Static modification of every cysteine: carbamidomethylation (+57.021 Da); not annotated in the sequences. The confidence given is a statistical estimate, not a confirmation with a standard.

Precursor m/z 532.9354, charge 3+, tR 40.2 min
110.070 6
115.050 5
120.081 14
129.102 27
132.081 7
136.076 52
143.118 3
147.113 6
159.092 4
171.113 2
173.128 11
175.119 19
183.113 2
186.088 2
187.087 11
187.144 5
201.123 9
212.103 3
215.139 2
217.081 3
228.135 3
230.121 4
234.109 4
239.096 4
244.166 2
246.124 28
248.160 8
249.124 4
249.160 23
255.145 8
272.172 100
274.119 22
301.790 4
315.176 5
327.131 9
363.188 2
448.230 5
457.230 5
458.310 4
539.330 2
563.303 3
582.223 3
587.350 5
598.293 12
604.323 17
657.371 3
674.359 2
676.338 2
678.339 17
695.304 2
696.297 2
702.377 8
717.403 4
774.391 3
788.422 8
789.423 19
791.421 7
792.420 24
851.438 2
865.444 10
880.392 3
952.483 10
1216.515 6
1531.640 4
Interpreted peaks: {"175.12": "y1 +R", "272.17": "y2 +P", "604.32": "y5 +AFN", "717.40": "y6 +L", "582.22": "b6", "695.30": "b7 +I", "880.39": "b9 +NA", "255.15": "y2-NH3", "110.07": "imm H", "120.08": "imm F"}
Candidate sequences:
  NGHSDAINALAFNPR [highly likely]
Modifications: none | Precursor error: +2.5 ppm | Backbone bonds with an ion: 6 of 14 | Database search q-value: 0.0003 | Protein match: Histone-binding protein RBBP4-like N-terminal domain-containing protein (SMACR_06531, A0A8S8ZW92) | Position in protein: 285-299 | Residues the ladder does not order: N1-A6, N8-A9, A11-N13

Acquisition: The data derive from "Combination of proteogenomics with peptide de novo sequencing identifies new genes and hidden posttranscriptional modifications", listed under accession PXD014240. The sample comes from Sordaria macrospora. Experimental condition: strain: R19027 (wild type); genotype: wild type; genome: PRJNA391581; material: mycelium; time: 7 days; medium: BMM liquid medium; method: trypsin digestion, pH 8. Digest: trypsin.